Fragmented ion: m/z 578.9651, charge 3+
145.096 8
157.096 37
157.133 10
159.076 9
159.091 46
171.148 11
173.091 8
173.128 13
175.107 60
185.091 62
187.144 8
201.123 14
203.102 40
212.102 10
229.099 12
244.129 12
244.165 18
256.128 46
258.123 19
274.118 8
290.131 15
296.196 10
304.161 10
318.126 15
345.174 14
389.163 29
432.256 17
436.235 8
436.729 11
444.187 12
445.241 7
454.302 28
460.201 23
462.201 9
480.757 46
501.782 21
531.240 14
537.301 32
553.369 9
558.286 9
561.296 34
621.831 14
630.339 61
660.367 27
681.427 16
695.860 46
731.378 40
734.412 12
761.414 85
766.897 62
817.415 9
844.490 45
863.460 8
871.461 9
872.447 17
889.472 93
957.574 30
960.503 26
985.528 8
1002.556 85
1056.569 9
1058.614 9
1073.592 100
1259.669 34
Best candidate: TTAAMWALQTVEKER [99%]
Modifications: none
Chemical formula: C75H123N21O24S
Calculated monoisotopic mass: 1733.8771 Da
Intensity explained: 76%
Backbone bonds with an ion: 13 of 14
Measured neutral mass: 1733.873 Da
Order not fixed by the main ion series: E14-R15
Assignments: 304.161 (y2), 432.256 (y3), 561.296 (y4), 660.367 (y5), 761.414 (y6), 889.472 (y7), 445.241 (y7^2), 1002.556 (y8), 501.782 (y8^2), 1073.592 (y9), 537.301 (y9^2), 1259.669 (y10), 630.339 (y10^2), 695.860 (y11^2), 731.378 (y12^2), 766.897 (y13^2), 817.415 (y14^2), 203.102 (b2), 345.174 (b4), 871.461 (y7-H2O), 872.447 (y7-NH3), 436.235 (y7-H2O^2), 436.729 (y7-NH3^2), 985.528 (y8-NH3), 1056.569 (y9-NH3), 621.831 (y10-NH3^2), 185.091 (b2-H2O), 256.128 (b3-H2O), 175.107 (a2), 145.096 (internal TA-CO), 173.091 (internal TA), 173.128 (internal TV-CO), 201.123 (internal TV), 244.129 (internal TAA), 258.123 (internal WA), 290.131 (internal MW-CO), 318.126 (internal MW), 389.163 (internal AMW), 460.201 (internal AAMW), 159.091 (imm W)

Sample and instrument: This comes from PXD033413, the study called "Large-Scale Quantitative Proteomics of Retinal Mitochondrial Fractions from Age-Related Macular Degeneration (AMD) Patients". The sample was obtained from Homo sapiens. Proteins were cut into peptides with trypsin. The spectra were recorded on Orbitrap Fusion Lumos.